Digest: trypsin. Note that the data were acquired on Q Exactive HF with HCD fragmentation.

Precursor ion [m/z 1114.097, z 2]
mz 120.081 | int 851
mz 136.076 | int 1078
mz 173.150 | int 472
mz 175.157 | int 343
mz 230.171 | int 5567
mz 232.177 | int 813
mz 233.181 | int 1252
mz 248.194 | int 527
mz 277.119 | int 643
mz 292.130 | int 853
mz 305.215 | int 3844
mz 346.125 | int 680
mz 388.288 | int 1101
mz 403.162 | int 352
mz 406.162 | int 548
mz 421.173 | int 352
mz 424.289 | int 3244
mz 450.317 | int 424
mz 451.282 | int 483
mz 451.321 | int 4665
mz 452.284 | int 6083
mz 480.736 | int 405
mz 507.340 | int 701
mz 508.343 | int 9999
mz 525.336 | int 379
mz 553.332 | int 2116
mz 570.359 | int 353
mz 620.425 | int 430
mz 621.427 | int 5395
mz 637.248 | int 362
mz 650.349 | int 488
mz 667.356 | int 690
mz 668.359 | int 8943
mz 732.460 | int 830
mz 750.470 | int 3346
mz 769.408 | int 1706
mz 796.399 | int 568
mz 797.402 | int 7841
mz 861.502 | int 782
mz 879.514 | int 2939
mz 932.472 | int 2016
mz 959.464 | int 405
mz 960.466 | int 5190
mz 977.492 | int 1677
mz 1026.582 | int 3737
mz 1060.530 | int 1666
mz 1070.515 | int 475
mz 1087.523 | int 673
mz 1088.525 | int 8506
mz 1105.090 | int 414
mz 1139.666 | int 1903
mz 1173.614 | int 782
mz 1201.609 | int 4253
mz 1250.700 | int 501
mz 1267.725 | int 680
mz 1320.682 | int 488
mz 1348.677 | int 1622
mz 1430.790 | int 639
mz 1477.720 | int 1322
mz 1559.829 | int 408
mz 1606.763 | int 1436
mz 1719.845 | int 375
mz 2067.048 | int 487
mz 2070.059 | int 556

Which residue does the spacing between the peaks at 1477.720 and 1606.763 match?
The two peaks differ by 129.043; this matches glutamate (E), residue mass 129.043.

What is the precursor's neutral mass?
Take the m/z, subtract 1.00728, multiply what remains by 2, and you get 2226.179 Da.

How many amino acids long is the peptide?
Length: 13 residues.

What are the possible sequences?
- [TMTpro]-FTDEYQLFEELGK[TMTpro] (99%)

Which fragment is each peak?
immonium F at 120.081; immonium Y at 136.076; int FE at 277.119; int YQ at 292.130; intact tag at 305.215; int TDE at 346.125; int EYQ-H2O at 403.162; int FEE at 406.162; int EYQ at 421.173; a1 at 424.289; y1 at 451.321; b1 at 452.284; y2 at 508.343; a2 at 525.336; b2 at 553.332; y3 at 621.427; b3-H2O at 650.349; b3 at 668.359; y4-H2O at 732.460; y4 at 750.470; a4 at 769.408; b4 at 797.402; y5-H2O at 861.502; y5 at 879.514; a5 at 932.472; b5 at 960.466; y6 at 1026.582; a6 at 1060.530; b6-H2O at 1070.515; b6 at 1088.525; precursor-H2O++ at 1105.090; y7 at 1139.666; a7 at 1173.614; b7 at 1201.609; y8-NH3 at 1250.700; y8 at 1267.725; a8 at 1320.682; b8 at 1348.677; y9 at 1430.790; b9 at 1477.720; y10 at 1559.829; b10 at 1606.763; b11 at 1719.845